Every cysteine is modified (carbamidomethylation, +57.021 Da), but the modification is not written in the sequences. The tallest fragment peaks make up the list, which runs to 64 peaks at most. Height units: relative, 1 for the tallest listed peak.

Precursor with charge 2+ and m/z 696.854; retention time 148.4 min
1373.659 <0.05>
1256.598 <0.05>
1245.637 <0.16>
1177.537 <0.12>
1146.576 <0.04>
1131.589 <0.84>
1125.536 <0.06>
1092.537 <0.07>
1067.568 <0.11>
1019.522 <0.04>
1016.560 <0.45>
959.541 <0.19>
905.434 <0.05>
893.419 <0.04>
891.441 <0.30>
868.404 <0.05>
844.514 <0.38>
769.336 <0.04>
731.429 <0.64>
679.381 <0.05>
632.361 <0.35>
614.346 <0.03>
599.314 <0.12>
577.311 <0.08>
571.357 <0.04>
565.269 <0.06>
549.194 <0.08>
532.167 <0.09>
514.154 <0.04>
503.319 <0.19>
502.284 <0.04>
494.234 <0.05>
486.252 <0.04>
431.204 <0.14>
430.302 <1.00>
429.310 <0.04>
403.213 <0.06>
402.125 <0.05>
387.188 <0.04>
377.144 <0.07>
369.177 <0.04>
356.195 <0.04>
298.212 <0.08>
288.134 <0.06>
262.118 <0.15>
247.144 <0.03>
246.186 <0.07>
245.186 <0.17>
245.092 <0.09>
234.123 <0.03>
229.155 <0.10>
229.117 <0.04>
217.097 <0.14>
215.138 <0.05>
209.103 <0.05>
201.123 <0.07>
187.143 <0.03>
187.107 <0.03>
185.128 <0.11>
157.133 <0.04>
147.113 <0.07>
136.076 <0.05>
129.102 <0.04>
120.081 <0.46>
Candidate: FNDGDIVEGTVVK
Posterior probability: 0.99
Mods: none; Chemical formula: C61H97N15O22; Calculated monoisotopic mass: 1391.6933 Da; Bond coverage: 9 of 12; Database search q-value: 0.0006; Specificity: one end was not made by the enzyme
Labelled peaks: 120.081 is imm(F), 129.102 is y1-18, 147.113 is y1, 201.123 is int. TV, 229.117 is int. DI, 229.155 is y2-17, 234.123 is a2, 245.092 is b2-17, 262.118 is b2, 377.144 is b3, 387.188 is int. VEGT, 402.125 is int. NDGD, 503.319 is y5, 532.167 is b5-17, 549.194 is b5, 614.346 is y6-18, 632.361 is y6, 731.429 is y7, 844.514 is y8, 959.541 is y9, 1016.560 is y10, 1131.589 is y11, 1245.637 is y12

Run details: The sample derives from Schaalia odontolytica. Recorded for this sample: material: cell wall; medium: brain heart infusion (BHI) broth; time: 24 h growth; extract: mutanolysin-released cell wall proteins. The proteins underwent trypsin digestion. For these measurements the instrument was Orbitrap Fusion.